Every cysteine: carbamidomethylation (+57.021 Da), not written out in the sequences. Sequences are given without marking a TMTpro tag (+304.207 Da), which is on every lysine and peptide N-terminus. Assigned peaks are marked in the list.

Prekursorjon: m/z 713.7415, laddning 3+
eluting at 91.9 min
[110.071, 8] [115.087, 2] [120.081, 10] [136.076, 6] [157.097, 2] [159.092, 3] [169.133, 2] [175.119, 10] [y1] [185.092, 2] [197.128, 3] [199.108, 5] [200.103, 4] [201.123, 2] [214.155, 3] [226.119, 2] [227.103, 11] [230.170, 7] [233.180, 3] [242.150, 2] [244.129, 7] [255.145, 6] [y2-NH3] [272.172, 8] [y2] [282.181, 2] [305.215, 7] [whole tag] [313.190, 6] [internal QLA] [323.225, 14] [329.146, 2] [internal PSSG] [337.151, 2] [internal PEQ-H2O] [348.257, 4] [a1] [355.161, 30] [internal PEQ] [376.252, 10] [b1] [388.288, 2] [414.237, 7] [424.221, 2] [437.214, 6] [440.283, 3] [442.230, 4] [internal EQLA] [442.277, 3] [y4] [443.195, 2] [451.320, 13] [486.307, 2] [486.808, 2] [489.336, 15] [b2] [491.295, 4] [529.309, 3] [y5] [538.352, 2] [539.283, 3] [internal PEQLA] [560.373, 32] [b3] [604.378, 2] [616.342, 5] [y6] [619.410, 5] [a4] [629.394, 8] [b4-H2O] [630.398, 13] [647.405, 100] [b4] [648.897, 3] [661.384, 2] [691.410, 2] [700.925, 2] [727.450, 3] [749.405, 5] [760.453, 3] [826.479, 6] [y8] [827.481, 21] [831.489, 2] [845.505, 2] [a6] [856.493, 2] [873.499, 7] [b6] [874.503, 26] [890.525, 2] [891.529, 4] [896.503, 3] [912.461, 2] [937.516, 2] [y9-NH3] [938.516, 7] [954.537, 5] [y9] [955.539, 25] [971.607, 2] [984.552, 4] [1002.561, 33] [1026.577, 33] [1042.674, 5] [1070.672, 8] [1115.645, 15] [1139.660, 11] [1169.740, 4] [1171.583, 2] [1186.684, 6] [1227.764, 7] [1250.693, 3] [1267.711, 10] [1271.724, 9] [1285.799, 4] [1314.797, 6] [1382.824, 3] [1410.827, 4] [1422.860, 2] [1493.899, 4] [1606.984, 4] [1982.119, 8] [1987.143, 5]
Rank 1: ALASPEQLAQLPSSGLPR
Chance of being right: 0.99
Modified residues: only the fixed ones; Theoretical neutral mass: 2138.2020 Da; Share of listed intensity explained: 38%

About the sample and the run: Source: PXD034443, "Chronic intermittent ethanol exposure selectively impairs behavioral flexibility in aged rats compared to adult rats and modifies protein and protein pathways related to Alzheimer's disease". Sample from Rattus norvegicus. Digestion protease: trypsin. The instrument in this experiment was Q Exactive HF.